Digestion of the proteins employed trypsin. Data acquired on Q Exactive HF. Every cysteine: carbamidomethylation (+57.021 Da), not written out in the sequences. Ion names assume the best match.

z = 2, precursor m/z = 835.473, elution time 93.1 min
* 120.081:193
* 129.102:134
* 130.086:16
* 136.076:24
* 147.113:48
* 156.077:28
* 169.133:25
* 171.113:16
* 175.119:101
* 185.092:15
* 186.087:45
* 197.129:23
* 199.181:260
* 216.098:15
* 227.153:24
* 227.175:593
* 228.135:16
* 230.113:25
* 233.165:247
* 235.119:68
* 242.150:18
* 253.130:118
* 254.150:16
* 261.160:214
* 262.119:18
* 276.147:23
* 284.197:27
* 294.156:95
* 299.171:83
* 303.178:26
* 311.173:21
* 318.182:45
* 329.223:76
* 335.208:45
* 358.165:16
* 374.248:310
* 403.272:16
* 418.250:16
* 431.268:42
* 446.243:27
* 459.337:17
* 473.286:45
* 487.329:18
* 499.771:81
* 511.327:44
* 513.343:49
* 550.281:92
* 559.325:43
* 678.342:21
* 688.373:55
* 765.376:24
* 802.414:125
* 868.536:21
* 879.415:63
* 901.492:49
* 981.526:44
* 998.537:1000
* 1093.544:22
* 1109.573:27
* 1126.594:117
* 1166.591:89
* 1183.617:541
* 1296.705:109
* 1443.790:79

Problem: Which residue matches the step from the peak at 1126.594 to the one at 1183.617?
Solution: The residue mass of glycine (G) is 57.021, which matches the gap of 57.023.

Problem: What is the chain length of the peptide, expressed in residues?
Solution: 15 residues long.

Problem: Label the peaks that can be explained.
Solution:
175.119 y1+ +R
303.178 y2+ +Q
473.286 y4+ +VA
688.373 y6+ +SQ
802.414 y7+ +N
901.492 y8+ +V
998.537 y9+ +P
499.771 y9++
1126.594 y10+ +Q
1183.617 y11+ +G
1296.705 y12+ +I
1443.790 y13+ +F
227.175 b2+ +II
374.248 b3+ +F
487.329 b4+ +I
868.536 b8+
981.526 y9-NH3+
1109.573 y10-NH3+
1166.591 y11-NH3+
199.181 a2+
459.337 a4+
169.133 PV-CO internal
171.113 IG internal
186.087 GQ internal
197.129 PV internal
216.098 SQ internal
228.135 QV internal
233.165 IF-CO internal
261.160 IF internal
299.171 IGQ internal
311.173 PVN internal
318.182 FIG internal
431.268 IFIG internal
446.243 FIGQ internal
120.081 imm F

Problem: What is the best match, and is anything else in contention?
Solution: IIFIGQPVNSQVAQR
Assignment confidence: very strong, 99%
Could also be: -

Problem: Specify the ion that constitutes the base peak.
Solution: m/z 998.537 is due to y9+, that is, the last 9 residues (PVNSQVAQR), charge 1+.

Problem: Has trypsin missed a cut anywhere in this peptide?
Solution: Missed cleavages: none.